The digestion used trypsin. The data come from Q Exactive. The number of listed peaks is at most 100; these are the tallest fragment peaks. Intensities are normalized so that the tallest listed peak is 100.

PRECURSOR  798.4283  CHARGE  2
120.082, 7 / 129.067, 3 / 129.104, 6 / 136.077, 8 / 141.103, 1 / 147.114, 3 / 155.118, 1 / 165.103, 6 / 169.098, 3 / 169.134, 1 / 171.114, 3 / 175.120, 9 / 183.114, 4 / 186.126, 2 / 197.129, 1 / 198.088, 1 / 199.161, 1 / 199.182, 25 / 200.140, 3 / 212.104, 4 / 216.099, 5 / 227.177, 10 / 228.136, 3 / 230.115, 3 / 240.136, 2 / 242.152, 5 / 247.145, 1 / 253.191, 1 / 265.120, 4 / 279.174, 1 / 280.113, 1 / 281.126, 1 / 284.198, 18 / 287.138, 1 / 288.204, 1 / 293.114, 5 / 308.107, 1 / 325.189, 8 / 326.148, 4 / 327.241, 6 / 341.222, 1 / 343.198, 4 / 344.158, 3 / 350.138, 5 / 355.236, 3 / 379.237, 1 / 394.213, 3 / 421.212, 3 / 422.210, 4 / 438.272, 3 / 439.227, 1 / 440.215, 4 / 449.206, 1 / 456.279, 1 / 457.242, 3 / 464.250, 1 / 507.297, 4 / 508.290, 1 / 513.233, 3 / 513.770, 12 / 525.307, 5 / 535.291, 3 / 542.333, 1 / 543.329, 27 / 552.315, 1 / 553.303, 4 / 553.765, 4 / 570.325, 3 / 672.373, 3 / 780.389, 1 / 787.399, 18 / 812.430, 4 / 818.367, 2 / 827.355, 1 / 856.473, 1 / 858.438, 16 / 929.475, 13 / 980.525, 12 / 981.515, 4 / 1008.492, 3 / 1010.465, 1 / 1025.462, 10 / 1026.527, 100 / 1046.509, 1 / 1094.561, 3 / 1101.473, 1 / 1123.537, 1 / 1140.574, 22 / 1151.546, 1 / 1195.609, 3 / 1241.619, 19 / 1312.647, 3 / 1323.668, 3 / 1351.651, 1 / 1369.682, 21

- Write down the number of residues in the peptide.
  Length: 16 residues.

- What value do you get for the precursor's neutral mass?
  Multiplying (m/z − 1.00728) by 2 gives a neutral mass of 1594.842 Da.

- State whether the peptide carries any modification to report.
  Yes. What should be reported: formylation on S10.

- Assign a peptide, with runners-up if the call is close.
    IIGATNPAAS[+27.9949]EPGTIR: 90%

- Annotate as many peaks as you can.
  175.120 is y1 +R, 288.204 is y2 +I, 543.329 is y5 +PGT, 672.373 is y6 +E, 787.399 is y7 +S[+27.9949], 858.438 is y8 +A, 929.475 is y9 +A, 1026.527 is y10 +P, 513.770 is y10^2, 1140.574 is y11 +N, 1241.619 is y12 +T, 1312.647 is y13 +A, 1369.682 is y14 +G, 227.177 is b2 +II, 284.198 is b3 +G, 355.236 is b4 +A, 456.279 is b5 +T, 570.325 is b6 +N, 421.212 is y8-NH3^2, 1123.537 is y11-NH3, 438.272 is b5-H2O, 552.315 is b6-H2O, 553.303 is b6-NH3, 199.182 is a2, 327.241 is a4, 542.333 is a6, 129.067 is internal GA, 141.103 is internal PA-CO, 169.098 is internal PA, 171.114 is internal IG, 198.088 is internal TN-H2O, 212.104 is internal NP, 216.099 is internal TN, 230.115 is internal GAT, 240.136 is internal PAA, 242.152 is internal IGA, 287.138 is internal ATN, 343.198 is internal IGAT, 344.158 is internal GATN